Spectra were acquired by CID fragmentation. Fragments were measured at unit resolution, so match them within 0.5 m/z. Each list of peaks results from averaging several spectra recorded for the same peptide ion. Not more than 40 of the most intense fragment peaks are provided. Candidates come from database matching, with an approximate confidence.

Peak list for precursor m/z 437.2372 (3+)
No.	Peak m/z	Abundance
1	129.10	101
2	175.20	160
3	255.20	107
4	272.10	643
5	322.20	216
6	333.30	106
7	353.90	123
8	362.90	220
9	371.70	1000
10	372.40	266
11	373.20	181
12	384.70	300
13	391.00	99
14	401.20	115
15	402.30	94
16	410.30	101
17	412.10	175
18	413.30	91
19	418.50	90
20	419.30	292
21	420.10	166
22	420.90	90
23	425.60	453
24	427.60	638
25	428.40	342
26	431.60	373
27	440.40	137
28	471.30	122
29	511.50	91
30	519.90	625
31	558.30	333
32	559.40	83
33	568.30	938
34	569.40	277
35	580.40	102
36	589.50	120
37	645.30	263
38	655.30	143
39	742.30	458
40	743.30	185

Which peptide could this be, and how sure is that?
RDPAKPSSAQPR
Est. probability: 99%

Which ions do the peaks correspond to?
* 129.10 = a1
* 175.20 = y1
* 272.10 = y2 or b2
* 333.30 = b6^2+
* 371.70 = y7^2+
* 431.60 = precursor-H2O^3+
* 471.30 = y4 or y9^2+
* 519.90 = y10^2+ or b10^2+
* 558.30 = y5
* 559.40 = y5 M+1
* 568.30 = b5 or b11^2+
* 645.30 = y6
* 742.30 = y7
* 743.30 = y7 M+1

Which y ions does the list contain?
y1, y5, y6 and y7.

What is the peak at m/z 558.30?
m/z 558.30 is identified as y5, representing the last 5 residues (SAQPR), charge 1+.